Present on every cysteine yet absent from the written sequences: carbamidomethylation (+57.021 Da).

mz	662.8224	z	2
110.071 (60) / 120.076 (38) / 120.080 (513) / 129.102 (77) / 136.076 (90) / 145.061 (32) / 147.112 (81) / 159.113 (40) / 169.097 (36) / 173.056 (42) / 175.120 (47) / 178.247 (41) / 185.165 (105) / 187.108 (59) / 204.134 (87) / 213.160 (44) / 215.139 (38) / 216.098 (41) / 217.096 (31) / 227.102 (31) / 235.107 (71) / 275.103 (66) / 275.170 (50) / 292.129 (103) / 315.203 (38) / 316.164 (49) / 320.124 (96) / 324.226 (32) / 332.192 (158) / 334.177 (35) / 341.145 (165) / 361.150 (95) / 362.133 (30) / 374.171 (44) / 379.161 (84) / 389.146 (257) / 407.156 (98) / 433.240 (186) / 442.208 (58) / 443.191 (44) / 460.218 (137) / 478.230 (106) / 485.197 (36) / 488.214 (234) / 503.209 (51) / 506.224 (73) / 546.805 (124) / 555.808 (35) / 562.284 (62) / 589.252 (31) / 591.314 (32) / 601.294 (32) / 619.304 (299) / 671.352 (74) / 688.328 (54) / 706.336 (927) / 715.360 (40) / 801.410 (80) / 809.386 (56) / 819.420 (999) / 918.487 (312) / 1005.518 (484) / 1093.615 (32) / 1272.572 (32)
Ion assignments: 120.080 is imm. F; 129.102 is y1-H2O; 145.061 is a2; 147.112 is y1; 173.056 is b2; 185.165 is int(VI-CO); 187.108 is y2-NH3; 204.134 is y2; 213.160 is int(VI); 217.096 is int(FS-H2O); 235.107 is int(FS); 275.170 is y3; 292.129 is a3; 316.164 is int(FSV-H2O); 320.124 is b3; 332.192 is y4; 334.177 is int(FSV); 379.161 is a4; 389.146 is b4-H2O; 407.156 is b4; 433.240 is y5; 478.230 is a5; 488.214 is b5-H2O; 506.224 is b5; 562.284 is y6; 591.314 is a6; 601.294 is b6-H2O; 619.304 is b6; 688.328 is b7-H2O; 706.336 is b7; 801.410 is y9-H2O; 819.420 is y9; 918.487 is y10; 1005.518 is y11
Candidate peptides:
  N[Deamidated]GFSVISGETGAGK (confidence 99%)
PTMs: deamidation on N1
Calculated monoisotopic mass: 1323.6307 Da
Error: -0.3 ppm
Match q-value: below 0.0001

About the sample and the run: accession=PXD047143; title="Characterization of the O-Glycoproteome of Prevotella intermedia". The analysed material came from Prevotella intermedia ATCC 25611 = DSM 20706. Sample conditions: strain: ATCC 25611. The digesting enzyme was trypsin. Spectra from Orbitrap Fusion Lumos.